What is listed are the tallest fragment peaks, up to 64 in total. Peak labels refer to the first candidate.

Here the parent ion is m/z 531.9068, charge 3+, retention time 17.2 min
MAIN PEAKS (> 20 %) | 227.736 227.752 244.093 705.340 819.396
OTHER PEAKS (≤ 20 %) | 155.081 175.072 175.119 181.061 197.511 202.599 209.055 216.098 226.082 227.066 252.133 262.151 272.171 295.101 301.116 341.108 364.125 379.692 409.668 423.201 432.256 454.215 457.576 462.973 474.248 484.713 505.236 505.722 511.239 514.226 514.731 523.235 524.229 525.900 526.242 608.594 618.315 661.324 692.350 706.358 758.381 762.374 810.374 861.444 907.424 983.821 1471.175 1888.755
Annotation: 175.119 -> y1+; 262.151 -> y2+; 505.236 -> y4+; 661.324 -> y6+; 758.381 -> y7+; 379.692 -> y7++; 227.066 -> b2+; 364.125 -> b3+; 209.055 -> b2-H2O+; 409.668 -> b7-H2O++; 525.900 -> parent-H2O+++
Proposed sequence: (pyro)-QDHC(cam)KPSPGVNESR
Assignment confidence: strong
Modifications: cyclisation to pyroglutamate on the N-terminus and carbamidomethylation on C4
Molecular formula: C64H100N22O24S
Theoretical neutral mass: 1592.7002 Da
Matched intensity: 12%
Backbone bonds with an ion: 7 of 13
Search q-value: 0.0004
Measured neutral mass: 1592.699 Da
Order not shown by the fragments: Q1-D2, C4-S7, G9-V10, N11-E12
Likely co-fragmented peptide: DQGGSGEGLSR [z=2] - 244.093 -> b2+; 301.116 -> b3+; 432.256 -> y4+; 762.374 -> y8+; 819.396 -> y9+

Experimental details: Peptides were produced with trypsin as the protease. These are HCD spectra.